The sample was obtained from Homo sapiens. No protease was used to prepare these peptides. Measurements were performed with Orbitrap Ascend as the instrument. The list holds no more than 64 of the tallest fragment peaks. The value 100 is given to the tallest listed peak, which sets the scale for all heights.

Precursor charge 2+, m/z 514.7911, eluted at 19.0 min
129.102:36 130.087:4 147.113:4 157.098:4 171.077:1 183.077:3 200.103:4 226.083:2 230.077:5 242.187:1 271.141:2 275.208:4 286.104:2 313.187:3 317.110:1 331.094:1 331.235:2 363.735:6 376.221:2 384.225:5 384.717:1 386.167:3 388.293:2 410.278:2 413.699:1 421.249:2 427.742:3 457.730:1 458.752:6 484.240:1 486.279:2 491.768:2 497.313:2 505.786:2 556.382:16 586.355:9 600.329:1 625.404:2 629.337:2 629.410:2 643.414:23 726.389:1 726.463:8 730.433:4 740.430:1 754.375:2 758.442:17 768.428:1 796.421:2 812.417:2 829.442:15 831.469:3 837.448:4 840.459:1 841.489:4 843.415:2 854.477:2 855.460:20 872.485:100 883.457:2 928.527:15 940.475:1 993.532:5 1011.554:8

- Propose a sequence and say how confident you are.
  GVNDSPALKK
Confidence: very strong, 99%

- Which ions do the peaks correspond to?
  129.102: a2
130.087: y1-NH3
147.113: y1
157.098: b2
230.077: int(ND)
242.187: int(LK)
271.141: b3
275.208: y2
317.110: int(NDS)
386.167: b4
388.293: y3
410.278: int(PALK)
427.742: y8-H2O++
486.279: y9++
505.786: prec-H2O++
556.382: y5
625.404: y6-H2O
643.414: y6
740.430: y7-H2O
754.375: b8
758.442: y7
854.477: y8-H2O
855.460: y8-NH3
872.485: y8

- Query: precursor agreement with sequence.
  From the calculated m/z, 514.7904, an error of +1.4 ppm follows.

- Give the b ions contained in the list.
  b2, b3, b4 and b8.

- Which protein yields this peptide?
  Sodium/potassium-transporting ATPase subunit alpha-1 (ATP1A1, P05023), residues 718 to 727; it is shared, with other genes numbering 5.

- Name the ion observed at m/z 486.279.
  That peak, m/z 486.279, is y9++: the last 9 residues (VNDSPALKK), charge 2+.